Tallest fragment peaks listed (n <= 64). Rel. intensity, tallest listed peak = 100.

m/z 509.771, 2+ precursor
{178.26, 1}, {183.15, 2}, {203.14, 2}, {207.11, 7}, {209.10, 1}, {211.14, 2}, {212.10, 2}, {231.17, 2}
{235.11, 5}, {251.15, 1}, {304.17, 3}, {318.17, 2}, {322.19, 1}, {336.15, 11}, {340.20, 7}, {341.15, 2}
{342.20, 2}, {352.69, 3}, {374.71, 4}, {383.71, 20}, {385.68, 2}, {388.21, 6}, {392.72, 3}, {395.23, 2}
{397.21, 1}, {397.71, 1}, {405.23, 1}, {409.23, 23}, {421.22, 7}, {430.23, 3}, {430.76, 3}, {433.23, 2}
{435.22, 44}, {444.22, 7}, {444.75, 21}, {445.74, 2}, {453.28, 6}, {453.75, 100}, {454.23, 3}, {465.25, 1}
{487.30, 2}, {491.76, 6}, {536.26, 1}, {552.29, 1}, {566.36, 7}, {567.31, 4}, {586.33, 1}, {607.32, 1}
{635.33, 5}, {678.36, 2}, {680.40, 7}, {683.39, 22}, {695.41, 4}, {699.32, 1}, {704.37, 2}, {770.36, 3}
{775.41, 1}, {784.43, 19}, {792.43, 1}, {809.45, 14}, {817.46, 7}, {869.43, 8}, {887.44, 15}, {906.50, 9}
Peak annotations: 207.11 = a2 | 231.17 = y2 | 235.11 = b2 | 336.15 = b3 | 342.20 = y6++ | 383.71 = y7-H2O++ | 385.68 = b7-H2O++ | 392.72 = y7++ | 435.22 = b8-H2O++ | 444.22 = b8++ | 465.25 = y8-H2O++ | 552.29 = internal PFHAV | 586.33 = y5 | 683.39 = y6 | 699.32 = b6-H2O | 770.36 = b7-H2O | 784.43 = y7 | 869.43 = b8-H2O | 887.44 = b8
Best match: AYTPFHAVL
Match confidence: 0.99
Modifications: none
Calculated monoisotopic mass: 1017.5284 Da
Intensity explained: 38%
Protein match: Integrator complex subunit 14 (INTS14, Q96SY0)
Location: 208-216
Precursor neutral mass: 1017.527 Da
Likely also present: IPNEIIHAL, 2+, precursor 510.30. Ions: 203.14 = y2 | 211.14 = b2 | 340.20 = y3 | 453.28 = y4 | 454.23 = b4 | 566.36 = y5 | 567.31 = b5 | 680.40 = b6 | 695.41 = y6 | 809.45 = y7 | 817.46 = b7 | 906.50 = y8

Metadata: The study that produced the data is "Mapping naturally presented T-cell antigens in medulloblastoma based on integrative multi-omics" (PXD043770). The sample originates from Homo sapiens. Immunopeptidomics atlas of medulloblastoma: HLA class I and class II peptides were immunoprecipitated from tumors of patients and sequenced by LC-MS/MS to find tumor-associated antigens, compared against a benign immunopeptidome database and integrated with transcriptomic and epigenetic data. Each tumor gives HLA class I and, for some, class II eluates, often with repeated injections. Recorded for this sample: material: brain tumor tissue; clinical group: medulloblastoma; extract: HLA class I immunoprecipitation (W6/32). Proteolytic digestion was not part of the sample preparation. Fragment spectra were generated by CID and measured on Orbitrap Fusion Lumos.